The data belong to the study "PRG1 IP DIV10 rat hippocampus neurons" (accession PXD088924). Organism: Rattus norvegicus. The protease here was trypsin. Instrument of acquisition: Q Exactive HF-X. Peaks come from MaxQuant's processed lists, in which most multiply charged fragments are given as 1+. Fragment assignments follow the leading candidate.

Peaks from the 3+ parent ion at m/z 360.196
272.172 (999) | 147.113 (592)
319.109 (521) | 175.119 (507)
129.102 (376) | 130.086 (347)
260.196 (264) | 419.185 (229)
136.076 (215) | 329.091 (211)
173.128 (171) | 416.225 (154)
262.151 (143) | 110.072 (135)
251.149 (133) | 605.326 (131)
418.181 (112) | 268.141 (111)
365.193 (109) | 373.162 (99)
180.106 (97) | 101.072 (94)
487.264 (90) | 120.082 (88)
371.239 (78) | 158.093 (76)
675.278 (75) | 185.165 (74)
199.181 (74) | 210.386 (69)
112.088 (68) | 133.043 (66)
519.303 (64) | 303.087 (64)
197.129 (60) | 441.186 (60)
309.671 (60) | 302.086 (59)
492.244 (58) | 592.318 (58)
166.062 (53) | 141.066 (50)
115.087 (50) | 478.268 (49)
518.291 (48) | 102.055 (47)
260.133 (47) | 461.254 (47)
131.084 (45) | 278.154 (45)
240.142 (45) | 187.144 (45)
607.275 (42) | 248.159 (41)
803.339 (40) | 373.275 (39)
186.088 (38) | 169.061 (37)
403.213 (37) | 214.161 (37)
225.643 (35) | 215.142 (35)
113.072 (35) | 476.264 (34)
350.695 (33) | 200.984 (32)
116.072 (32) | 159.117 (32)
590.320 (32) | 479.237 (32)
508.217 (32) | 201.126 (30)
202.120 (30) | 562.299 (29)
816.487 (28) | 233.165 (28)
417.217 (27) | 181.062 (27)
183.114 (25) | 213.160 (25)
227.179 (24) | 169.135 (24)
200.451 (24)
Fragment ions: 175.119 is y1 | 262.151 is y2 | 180.106 is y3^2+ | 416.225 is y4 | 487.264 is y5 | 251.149 is b2 | 365.193 is b3 | 592.318 is b5 | 158.093 is y1-17 | 461.254 is b4-17 | 110.072 is imm(H) | 112.088 is imm(R-17)
Peptide call: LHNLNAGPSR (99%)
PTMs: none
Chemical formula: C45H75N17O14
Theoretical neutral mass: 1077.5679 Da
Matched intensity: 19%
Bond coverage: 7 of 9
Protein's organism: Rattus norvegicus